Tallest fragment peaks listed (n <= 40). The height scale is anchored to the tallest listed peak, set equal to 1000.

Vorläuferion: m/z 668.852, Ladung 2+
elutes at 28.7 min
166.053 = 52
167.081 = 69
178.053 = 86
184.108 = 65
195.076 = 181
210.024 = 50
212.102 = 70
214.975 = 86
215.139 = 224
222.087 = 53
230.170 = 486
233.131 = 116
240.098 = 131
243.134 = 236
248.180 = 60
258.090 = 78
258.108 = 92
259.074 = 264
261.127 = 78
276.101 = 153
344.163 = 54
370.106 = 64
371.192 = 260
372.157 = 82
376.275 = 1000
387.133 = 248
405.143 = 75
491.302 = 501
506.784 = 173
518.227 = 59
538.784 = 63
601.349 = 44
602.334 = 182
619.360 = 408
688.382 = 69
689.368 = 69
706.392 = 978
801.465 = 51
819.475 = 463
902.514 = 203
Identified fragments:
y1 376.28
y2 491.30
y3 619.36
y4 706.39
y5 819.48
b2 243.13
b3 371.19
b4 518.23
y3-H2O 601.35
y3-NH3 602.33
y4-H2O 688.38
y4-NH3 689.37
y5-H2O 801.47
y6-CH4SO 902.51
y7-H2O(2+) 538.78
a2 215.14
internal M(+15.99)L-CO 233.13
internal EQ-H2O 240.10
internal EQ 258.11
internal M(+15.99)L 261.13
internal QM(+15.99) 276.10
internal EQM(+15.99)-H2O 387.13
internal EQM(+15.99) 405.14
cleaved tag 230.17
Rank 1: IEQM(+15.99)LSQDK(+229.16), probability 99%
Modified residues: oxidation on M4 and a TMT 6/10/11-plex tag on K9
Formula: C53[13C]4H98N13[15N]O20S
Theoretical neutral mass: 1335.6907 Da
Bond coverage: 7 of 8
Precursor neutral mass: 1335.689 Da
Order taken from the database: I1-E2

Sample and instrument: Proteolytic enzyme: trypsin.